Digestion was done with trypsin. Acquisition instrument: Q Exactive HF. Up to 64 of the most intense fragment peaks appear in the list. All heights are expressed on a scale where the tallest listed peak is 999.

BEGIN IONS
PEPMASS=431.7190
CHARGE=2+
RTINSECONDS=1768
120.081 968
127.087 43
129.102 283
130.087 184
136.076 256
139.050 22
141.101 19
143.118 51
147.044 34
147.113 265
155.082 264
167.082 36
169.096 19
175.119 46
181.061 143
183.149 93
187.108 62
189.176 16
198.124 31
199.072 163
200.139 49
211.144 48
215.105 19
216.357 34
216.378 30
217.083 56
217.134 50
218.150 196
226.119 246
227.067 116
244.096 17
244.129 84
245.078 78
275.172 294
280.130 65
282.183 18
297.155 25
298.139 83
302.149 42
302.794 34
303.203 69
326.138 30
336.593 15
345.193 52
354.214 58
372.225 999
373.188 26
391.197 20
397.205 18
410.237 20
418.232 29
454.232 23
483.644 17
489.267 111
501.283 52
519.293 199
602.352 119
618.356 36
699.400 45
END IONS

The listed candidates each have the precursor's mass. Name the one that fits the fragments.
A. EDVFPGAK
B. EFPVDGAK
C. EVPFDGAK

Chosen: A (EDVFPGAK). Matched b and y ions: 7 for A, 4 for B and 3 for C.

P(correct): 0.99
Interpreted peaks: 147.113: y1 | 218.150: y2 | 275.172: y3 | 372.225: y4 | 519.293: y5 | 618.356: y6 | 245.078: b2 | 129.102: y1-H2O | 130.087: y1-NH3 | 200.139: y2-H2O | 354.214: y4-H2O | 227.067: b2-H2O | 326.138: b3-H2O | 217.083: a2 | 127.087: int. PG-CO | 155.082: int. PG | 187.108: int. DV-CO | 215.105: int. DV | 226.119: int. PGA | 302.149: int. FPG | 373.188: int. FPGA | 120.081: F immonium
Looks chimeric with: YPLADGVK [z=2] - 303.203: y3 | 418.232: y4 | 489.267: y5 | 602.352: y6 | 699.400: y7